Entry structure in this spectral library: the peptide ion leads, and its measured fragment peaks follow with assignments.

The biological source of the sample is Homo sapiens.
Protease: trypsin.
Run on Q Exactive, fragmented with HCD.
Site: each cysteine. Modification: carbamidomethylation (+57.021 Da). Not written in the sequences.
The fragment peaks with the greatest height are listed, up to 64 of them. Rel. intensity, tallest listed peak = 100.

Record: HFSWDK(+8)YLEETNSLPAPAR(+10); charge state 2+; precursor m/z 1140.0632
110.07  72 immonium H
120.08  10 immonium F
129.10  9
136.08  9 immonium Y
137.12  14
159.09  8 immonium W
185.13  8 y1+
257.14  55 a2+
285.13  100 b2+
324.15  26
371.20  12
372.17  11 b3+
388.21  8
402.25  33
521.31  52 y5+
634.39  9 y6+
673.27  30 b5+
809.37  13 b6+
997.99  10 y17++
1026.10  24
1065.54  26 y10+
1085.53  13 b8+
1131.54  29 parent-NH3++
1146.86  25
1194.57  24
1227.70  11
1307.69  10 y12+
1470.71  32
1471.72  33
1606.87  12 y14+
1607.80  12
1908.93  13 b16-H2O+
Chance of being right: 99%

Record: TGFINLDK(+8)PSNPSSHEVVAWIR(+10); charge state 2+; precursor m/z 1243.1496
120.08  69 immonium F
129.10  6
137.12  21
147.11  5
159.08  5 b2+
169.13  5
175.12  7
185.13  40 y1+
200.14  13 internal-IN-CO
226.12  5
228.13  34 internal-IN
233.17  6
234.13  11
252.14  12 internal-DK(+8)
261.12  5
298.21  15 y2+
306.14  65 b3+
343.16  11 internal-NLD
375.21  5
391.23  6 a4+
396.23  10
419.23  14 b4+
420.19  7
456.25  6 internal-INLD
484.29  18 y3+
485.30  5
488.25  12
505.28  7 a5+
509.28  7
516.24  24 b5-NH3+
533.27  18 b5+
555.33  24 y4+
601.34  11
629.33  12 b6-NH3+
646.36  21 b6+
654.39  14 y5+
744.36  5 b7-NH3+
753.46  18 y6+
761.38  18 b7+
794.91  12 y14++
795.40  7
862.96  44 y15++
882.51  15 y7+
897.50  7 b8+
1019.55  7 y8+
1034.04  12 y18++
1034.52  11
1077.62  6
1107.58  6
1164.62  5
1178.61  7 b11-NH3+
1195.62  12 b11+
1205.74  6
1215.75  16
1225.66  7
1234.14  13 parent-H2O++
1290.68  43 y11+
1292.67  6 b12+
1398.69  12
1399.68  6
1404.71  13 y12+
1587.81  6
1588.80  100 y14+
1724.90  17 y15+
Chance of being right: 99%